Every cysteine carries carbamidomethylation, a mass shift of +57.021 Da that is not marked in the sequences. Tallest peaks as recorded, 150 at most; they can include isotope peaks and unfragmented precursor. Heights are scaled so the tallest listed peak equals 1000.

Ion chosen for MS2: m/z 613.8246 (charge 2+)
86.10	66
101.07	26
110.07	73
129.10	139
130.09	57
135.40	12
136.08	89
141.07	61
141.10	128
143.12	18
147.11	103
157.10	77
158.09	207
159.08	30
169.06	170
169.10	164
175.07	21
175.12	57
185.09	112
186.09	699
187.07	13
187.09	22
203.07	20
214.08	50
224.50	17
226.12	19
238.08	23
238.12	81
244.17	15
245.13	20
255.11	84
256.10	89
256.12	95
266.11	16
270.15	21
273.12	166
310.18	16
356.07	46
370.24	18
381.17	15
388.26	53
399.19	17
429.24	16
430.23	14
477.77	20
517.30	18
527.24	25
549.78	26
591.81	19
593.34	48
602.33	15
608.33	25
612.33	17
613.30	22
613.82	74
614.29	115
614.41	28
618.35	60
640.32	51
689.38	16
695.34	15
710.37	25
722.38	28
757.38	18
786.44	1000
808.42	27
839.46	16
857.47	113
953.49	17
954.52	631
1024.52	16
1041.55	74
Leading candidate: NASPAPATEQLK (firm, 99%)
PTMs: none | Elemental formula: C52H87N15O19 | Error: +3.6 ppm | Backbone bonds with an ion: 9 of 11 | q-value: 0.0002 | From protein: Eukaryotic translation initiation factor 3 subunit A (TIF32, A0A2J8DT56) | Observed mass: 1225.635 Da
Interpreted peaks:
y1: 147.11
y3: 388.26
y4: 517.30
y5: 618.35
y6: 689.38
y7: 786.44
y8: 857.47
y8(2+): 429.24
y9: 954.52
y9(2+): 477.77
y10: 1041.55
b2: 186.09
b3: 273.12
y1-H2O: 129.10
y1-NH3: 130.09
y3-H2O: 370.24
y8-H2O: 839.46
b2-NH3: 169.06
b3-H2O: 255.11
a2: 158.09
a3: 245.13
internal-AS-H2O: 141.07
internal-PA-CO: 141.10
internal-SP-CO: 157.10
internal-AS: 159.08
internal-PA: 169.10
internal-SP: 185.09
internal-PAT: 270.15
internal-PATE: 399.19
internal-PATEQ: 527.24
L/I immonium: 86.10
Q immonium: 101.07
b2+i: 187.09

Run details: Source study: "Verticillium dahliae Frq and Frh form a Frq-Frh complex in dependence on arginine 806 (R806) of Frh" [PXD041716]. The sample was taken from Verticillium dahliae JR2. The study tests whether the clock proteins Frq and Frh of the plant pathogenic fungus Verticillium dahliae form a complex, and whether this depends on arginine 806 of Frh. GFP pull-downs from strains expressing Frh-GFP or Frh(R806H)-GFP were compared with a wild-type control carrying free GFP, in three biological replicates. Experimental condition: strain: JR2; material: mycelium; medium: simulated xylem medium; time: 2 days; extract: GFP pull-down eluate. The protease here was trypsin. The data come from Q Exactive HF. Note that fragments of known charge are reported as if singly charged.